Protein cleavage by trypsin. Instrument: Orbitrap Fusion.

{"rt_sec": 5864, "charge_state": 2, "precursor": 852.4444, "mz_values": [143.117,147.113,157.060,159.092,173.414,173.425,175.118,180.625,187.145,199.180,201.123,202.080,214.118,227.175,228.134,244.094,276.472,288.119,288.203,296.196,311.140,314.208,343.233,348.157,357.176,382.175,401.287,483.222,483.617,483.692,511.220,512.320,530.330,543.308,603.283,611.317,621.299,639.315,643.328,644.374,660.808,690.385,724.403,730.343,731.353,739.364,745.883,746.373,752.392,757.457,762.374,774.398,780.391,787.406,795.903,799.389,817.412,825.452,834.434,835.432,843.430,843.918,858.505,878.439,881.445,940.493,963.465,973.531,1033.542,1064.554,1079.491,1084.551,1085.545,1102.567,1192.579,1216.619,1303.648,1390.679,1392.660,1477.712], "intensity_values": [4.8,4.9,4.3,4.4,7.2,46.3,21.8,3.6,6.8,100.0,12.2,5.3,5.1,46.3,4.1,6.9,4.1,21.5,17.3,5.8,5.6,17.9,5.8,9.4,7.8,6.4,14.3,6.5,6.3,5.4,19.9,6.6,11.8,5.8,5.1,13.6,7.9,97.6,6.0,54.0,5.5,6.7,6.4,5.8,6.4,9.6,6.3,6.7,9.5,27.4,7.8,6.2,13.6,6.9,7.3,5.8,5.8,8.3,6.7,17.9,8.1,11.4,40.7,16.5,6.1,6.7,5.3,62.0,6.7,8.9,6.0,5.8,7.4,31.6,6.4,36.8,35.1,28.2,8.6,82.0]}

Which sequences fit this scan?
IISSSNEDTINEIIR (99%)

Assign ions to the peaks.
y1	175.118
y2	288.203
y3	401.287
y4	530.330
y5	644.374
y6	757.457
y7	858.505
y8	973.531
y9	1102.567
y10	1216.619
y11	1303.648
y12	1390.679
y13	1477.712
y13^2	739.364
y14^2	795.903
b2	227.175
b3	314.208
b7	731.353
y4-H2O	512.320
y9-NH3	1085.545
y11-H2O^2	643.328
b3-H2O	296.196
a2	199.180
int(IS)	201.123
int(SN)	202.080
int(IN)	228.134
int(NE)	244.094
int(INE)	357.176

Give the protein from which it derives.
Abortive phage infection protein C-terminal domain-containing protein (CLOSTASPAR_03780, C0D3D9, [Clostridium] asparagiforme), residues 350 to 364.